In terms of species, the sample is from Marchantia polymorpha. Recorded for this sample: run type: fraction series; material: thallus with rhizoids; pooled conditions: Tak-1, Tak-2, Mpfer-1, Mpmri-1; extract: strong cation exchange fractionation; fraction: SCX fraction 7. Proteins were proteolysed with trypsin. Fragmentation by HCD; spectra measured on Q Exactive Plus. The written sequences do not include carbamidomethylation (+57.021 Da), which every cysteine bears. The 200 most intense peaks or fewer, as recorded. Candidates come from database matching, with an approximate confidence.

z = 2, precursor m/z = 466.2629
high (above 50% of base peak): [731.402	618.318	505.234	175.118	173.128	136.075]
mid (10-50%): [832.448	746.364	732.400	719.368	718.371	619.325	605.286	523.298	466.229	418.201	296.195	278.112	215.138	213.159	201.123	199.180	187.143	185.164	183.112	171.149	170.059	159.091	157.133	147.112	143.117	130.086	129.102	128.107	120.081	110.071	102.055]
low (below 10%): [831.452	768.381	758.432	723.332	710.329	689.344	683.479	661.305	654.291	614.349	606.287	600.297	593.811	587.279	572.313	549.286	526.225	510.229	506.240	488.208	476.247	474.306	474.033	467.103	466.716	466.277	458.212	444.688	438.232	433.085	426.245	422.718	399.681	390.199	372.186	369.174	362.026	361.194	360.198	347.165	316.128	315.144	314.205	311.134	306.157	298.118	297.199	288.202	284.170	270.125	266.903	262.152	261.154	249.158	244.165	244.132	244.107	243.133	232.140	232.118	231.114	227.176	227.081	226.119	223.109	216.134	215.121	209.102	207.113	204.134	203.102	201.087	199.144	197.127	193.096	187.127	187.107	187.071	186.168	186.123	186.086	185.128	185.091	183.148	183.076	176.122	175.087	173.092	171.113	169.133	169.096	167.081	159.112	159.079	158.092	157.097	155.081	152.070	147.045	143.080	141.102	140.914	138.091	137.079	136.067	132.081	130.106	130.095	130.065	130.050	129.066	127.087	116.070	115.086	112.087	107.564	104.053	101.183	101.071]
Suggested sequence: VTIISGADR 99%
Modifications: none
Formula: C39H70N12O14
Calculated monoisotopic mass: 930.5134 Da
Precursor error: -2.4 ppm
Backbone bonds with an ion: 6 of 8
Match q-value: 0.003
Protein match: FAD/NAD(P)-binding domain-containing protein (AXG93_3833s1250, A0A176VN79)
Precursor neutral mass: 930.511 Da
What each peak is: R-NH3 immonium 112.087, y1-NH3 158.092, a2 173.128, y1 175.118, y1 13C 176.122, b2-H2O 183.112, b2 201.123, b3-H2O 296.195, b3-H2O 13C 297.199, b3 314.205, y4 418.201, y5-NH3 488.208, y5 505.234, y5 13C 506.240, y6 618.318, y6 13C 619.325, y7 731.402, y7 13C 732.400, y8 832.448